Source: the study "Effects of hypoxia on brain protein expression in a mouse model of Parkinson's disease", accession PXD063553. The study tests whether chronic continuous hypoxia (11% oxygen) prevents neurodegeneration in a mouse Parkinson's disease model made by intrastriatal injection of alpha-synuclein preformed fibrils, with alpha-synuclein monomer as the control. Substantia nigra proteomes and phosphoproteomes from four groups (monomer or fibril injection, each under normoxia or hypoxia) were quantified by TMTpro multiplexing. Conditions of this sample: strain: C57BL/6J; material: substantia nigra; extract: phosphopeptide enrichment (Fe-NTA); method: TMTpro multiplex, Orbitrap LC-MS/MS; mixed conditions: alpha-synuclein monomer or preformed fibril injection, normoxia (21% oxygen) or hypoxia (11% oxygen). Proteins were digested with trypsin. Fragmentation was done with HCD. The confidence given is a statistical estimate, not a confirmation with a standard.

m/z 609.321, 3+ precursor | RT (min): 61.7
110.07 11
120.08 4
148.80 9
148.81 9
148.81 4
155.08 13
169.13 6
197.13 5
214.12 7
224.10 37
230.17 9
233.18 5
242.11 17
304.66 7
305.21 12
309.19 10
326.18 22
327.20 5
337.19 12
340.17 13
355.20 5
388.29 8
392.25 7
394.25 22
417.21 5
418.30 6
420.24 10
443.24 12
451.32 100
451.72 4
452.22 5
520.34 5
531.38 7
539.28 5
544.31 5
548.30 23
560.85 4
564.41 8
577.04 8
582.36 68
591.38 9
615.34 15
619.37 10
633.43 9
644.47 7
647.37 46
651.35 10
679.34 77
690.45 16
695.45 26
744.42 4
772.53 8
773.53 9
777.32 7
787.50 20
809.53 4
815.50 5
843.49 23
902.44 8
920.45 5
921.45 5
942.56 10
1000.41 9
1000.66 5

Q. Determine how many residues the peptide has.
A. It contains 11 residues.

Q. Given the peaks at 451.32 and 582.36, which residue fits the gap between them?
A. For a gap of 131.04, the match is methionine (M), with residue mass 131.04.

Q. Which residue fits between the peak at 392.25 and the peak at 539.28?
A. The step is 147.03; methionine (M) with oxidation has residue mass 147.04 and matches it.

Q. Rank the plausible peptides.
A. (+304.21)-SM(+15.99)S(+79.97)APGSLLMK(+304.21) (99%)

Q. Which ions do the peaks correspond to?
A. 224.10 int(PGS-H2O) | 242.11 int(PGS) | 305.21 tag ion | 355.20 int(PGSL) | 392.25 b1 | 451.32 y1 | 539.28 b2 | 582.36 y2 | 679.34 b4-H3PO4 | 695.45 y3 | 777.32 b4 | 920.45 b7-H3PO4 | 921.45 b7-H3PO4 M+1 | 1000.41 b7-H2O

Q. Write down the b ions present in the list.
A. b1, b2 and b4.

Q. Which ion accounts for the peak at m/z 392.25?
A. The ion observed at m/z 392.25 is b1. It represents the first residue (S), charge 1+.

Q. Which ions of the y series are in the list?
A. y1, y2 and y3.